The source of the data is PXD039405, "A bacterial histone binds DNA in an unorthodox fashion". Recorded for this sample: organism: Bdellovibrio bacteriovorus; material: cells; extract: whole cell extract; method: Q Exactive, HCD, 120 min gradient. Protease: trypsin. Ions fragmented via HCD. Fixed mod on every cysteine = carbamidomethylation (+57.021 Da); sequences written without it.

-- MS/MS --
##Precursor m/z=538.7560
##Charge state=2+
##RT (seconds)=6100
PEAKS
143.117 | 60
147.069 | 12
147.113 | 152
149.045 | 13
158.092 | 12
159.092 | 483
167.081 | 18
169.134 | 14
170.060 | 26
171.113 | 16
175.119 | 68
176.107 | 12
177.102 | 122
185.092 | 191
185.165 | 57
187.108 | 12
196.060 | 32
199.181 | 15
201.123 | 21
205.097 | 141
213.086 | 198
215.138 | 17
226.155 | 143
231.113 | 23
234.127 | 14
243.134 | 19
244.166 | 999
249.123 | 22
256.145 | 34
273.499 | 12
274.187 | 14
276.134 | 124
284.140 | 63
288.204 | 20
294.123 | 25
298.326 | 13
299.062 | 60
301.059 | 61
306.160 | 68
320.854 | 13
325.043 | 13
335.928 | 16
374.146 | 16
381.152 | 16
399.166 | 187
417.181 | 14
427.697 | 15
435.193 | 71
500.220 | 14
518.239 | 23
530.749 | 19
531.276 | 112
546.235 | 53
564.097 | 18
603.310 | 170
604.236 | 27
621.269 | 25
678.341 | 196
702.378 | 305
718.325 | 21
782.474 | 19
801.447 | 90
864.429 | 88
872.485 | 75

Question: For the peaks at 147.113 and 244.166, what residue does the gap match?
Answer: The two peaks differ by 97.053; this matches proline (P), residue mass 97.053.

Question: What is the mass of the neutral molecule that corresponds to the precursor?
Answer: With 1.00728 as the proton mass, (m/z − 1.00728) × 2 = 1075.497 Da.

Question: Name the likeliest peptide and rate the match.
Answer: DPWFTADPK
Chance of being right: 0.99

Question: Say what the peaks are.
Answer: 244.166 (y2) | 159.092 (immonium W) | 213.086 (b2) | 678.341 (y6) | 185.092 (a2) | 399.166 (b3) | 147.113 (y1) | 226.155 (y2-H2O) | 531.276 (y5) | 864.429 (y7) | 284.140 (PW internal) | 546.235 (b4) | 256.145 (PW-CO internal) | 518.239 (a4) | 231.113 (FT-H2O internal) | 249.123 (FT internal) | 718.325 (b6) | 381.152 (b3-H2O)

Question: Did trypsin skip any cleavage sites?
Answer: The peptide contains none.